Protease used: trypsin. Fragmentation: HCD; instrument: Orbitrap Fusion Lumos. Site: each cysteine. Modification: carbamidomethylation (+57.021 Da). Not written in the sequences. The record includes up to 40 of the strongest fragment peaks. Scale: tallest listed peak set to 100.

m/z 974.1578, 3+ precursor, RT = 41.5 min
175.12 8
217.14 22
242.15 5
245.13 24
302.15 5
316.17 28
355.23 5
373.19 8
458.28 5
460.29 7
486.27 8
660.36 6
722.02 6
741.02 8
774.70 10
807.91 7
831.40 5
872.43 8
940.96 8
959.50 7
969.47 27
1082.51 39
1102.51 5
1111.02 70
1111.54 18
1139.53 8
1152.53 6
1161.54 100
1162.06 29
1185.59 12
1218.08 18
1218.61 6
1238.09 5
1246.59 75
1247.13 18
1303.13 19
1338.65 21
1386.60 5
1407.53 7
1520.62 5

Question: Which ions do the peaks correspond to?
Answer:
| m/z | ion |
|---|---|
| 175.12 | y(1) |
| 460.29 | y(4) |
| 660.36 | y(6) |
| 959.50 | y(9) |
| 1185.59 | y(11) |
| 807.91 | y(14)^2 |
| 872.43 | y(15)^2 |
| 940.96 | y(16)^2 |
| 969.47 | y(17)^2 |
| 1082.51 | y(19)^2 |
| 1111.02 | y(20)^2 |
| 1161.54 | y(21)^2 |
| 1218.08 | y(22)^2 |
| 1246.59 | y(23)^2 |
| 1303.13 | y(24)^2 |
| 1338.65 | y(25)^2 |
| 245.13 | b(2) |
| 316.17 | b(3) |
| 486.27 | b(5) |
| 1102.51 | y(20)-17^2 |
| 1152.53 | y(21)-18^2 |
| 1238.09 | y(23)-17^2 |
| 217.14 | a(2) |

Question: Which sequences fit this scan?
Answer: {"MLALGITGPEGHELCRPEAVEAEATLR": "99%"}

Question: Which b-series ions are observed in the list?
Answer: b2, b3 and b5.

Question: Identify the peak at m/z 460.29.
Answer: The ion at m/z 460.29 is y(4), corresponding to the last 4 residues (ATLR), charge 1+.

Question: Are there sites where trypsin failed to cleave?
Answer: Count: 0.